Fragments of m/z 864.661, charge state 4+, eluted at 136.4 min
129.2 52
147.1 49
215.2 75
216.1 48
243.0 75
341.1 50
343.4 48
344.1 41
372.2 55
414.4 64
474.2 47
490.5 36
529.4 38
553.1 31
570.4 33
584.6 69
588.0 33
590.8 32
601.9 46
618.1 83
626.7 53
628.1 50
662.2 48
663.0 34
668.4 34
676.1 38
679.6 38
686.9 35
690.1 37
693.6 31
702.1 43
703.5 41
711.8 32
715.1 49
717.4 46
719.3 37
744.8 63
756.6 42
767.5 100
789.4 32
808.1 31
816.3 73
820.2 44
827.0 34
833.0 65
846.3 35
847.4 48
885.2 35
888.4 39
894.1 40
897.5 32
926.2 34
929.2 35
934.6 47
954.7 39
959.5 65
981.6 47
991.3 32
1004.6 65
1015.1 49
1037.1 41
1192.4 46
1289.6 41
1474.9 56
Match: IEELPPSDTDDHSYSS[+79.9663]KPGDVFLAFVDAPVK 40%; else IEELPPSDTDDHSYS[+79.9663]SKPGDVFLAFVDAPVK 25%; else IEELPPSDTDDHS[+79.9663]YSSKPGDVFLAFVDAPVK 15%; else IEELPPS[+79.9663]DTDDHSYSSKPGDVFLAFVDAPVK 5%
These differ only in where the modification sits.
Neutral mass: 3454.615 Da
Ions assigned, taking the likeliest candidate: y1 147.1, y3 343.4, y4 414.4, y5 529.4, y8 846.3, y9 959.5, y14 1474.9, y16 3+ 590.8, y17 2+ 929.2, b2 243.0, b3 372.2, a2 215.2, a3 344.1

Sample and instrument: Sample: Saccharomyces cerevisiae. Proteins were subjected to digestion with trypsin. The experiment used Orbitrap Fusion Lumos as its mass spectrometer. Expect fragment mass errors of up to 0.5 m/z.